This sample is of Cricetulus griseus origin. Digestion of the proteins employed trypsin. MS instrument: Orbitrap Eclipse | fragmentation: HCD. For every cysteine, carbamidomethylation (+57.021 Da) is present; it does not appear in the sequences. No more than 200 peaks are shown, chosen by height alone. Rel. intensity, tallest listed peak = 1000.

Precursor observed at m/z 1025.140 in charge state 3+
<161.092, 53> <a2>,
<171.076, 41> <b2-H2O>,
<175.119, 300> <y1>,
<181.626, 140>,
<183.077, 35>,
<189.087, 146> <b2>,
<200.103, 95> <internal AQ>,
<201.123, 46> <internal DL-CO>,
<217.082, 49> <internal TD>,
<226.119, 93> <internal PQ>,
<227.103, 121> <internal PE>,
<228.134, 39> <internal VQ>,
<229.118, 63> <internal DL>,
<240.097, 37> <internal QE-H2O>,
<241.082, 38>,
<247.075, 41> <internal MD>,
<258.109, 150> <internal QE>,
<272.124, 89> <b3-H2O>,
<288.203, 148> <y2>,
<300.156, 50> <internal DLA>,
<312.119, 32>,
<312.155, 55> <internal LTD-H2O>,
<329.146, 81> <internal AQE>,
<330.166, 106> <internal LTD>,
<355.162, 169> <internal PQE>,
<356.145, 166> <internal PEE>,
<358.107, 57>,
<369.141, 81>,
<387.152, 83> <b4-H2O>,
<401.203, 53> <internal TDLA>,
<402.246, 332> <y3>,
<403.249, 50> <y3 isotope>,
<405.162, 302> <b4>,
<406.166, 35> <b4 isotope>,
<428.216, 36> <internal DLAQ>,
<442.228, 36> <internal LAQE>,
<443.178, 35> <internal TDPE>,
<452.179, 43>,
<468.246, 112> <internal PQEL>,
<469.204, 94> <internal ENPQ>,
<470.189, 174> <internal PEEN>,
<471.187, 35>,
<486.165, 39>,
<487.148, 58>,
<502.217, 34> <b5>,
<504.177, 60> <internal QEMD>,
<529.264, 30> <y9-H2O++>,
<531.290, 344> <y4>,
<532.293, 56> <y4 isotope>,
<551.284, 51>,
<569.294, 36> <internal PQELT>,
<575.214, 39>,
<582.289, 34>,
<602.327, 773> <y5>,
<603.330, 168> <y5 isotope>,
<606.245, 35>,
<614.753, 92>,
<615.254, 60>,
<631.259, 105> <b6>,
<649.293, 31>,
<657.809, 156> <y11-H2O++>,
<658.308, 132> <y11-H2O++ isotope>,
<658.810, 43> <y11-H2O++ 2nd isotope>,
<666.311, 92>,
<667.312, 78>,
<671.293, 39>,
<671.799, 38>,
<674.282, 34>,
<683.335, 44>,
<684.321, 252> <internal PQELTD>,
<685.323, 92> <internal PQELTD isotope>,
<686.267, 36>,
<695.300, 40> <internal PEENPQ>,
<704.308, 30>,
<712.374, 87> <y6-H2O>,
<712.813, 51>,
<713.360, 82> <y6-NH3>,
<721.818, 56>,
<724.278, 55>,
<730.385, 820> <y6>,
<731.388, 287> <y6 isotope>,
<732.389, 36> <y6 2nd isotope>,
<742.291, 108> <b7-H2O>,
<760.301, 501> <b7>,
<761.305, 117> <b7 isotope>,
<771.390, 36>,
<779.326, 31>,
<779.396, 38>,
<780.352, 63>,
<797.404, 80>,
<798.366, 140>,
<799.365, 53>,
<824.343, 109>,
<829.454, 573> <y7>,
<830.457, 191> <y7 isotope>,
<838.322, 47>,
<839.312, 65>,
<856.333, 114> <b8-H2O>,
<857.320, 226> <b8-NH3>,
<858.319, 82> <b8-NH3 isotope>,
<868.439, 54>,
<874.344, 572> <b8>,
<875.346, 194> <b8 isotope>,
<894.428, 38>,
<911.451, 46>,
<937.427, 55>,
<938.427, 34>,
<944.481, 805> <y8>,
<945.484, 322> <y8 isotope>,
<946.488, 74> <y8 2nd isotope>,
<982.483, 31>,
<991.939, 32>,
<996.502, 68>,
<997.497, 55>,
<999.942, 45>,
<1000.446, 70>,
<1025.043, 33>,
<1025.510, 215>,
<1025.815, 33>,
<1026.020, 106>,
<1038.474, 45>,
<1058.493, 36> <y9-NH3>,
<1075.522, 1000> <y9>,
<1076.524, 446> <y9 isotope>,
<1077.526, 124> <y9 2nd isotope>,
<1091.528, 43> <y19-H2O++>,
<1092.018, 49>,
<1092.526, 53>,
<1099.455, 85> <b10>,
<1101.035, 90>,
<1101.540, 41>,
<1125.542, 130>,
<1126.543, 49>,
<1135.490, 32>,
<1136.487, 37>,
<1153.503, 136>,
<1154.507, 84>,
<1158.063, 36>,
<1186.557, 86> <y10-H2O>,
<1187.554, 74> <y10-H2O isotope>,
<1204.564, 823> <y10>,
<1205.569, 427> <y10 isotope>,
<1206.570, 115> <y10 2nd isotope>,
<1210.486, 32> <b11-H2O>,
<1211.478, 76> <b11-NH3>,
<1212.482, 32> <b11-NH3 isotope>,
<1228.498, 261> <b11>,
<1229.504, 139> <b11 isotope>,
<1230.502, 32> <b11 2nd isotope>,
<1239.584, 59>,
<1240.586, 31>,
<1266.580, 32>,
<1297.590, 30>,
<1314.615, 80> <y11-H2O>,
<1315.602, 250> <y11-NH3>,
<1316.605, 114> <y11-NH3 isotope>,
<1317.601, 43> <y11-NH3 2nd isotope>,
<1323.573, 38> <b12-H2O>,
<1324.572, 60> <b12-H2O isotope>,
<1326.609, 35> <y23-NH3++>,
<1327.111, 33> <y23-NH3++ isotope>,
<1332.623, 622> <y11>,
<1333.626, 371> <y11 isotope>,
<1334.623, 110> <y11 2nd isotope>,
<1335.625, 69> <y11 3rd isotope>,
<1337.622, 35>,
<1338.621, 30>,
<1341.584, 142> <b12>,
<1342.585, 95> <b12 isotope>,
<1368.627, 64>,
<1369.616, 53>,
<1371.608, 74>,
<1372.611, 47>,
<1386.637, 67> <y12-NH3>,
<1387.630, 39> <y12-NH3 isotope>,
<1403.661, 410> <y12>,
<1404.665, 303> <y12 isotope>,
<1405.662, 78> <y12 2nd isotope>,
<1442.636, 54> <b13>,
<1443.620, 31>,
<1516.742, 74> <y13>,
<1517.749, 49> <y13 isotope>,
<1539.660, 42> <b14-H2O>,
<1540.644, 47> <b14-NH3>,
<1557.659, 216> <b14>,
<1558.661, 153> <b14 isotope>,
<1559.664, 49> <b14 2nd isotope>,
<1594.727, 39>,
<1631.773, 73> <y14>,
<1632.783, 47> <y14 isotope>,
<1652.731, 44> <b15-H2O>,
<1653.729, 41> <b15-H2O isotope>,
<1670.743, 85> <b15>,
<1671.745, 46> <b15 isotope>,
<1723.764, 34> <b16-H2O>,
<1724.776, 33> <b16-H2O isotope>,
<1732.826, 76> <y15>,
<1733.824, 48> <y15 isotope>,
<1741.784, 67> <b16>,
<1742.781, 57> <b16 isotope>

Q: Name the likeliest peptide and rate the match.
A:
#1 STTDPEENPQELTDLAQEMDVQAENLR (99%)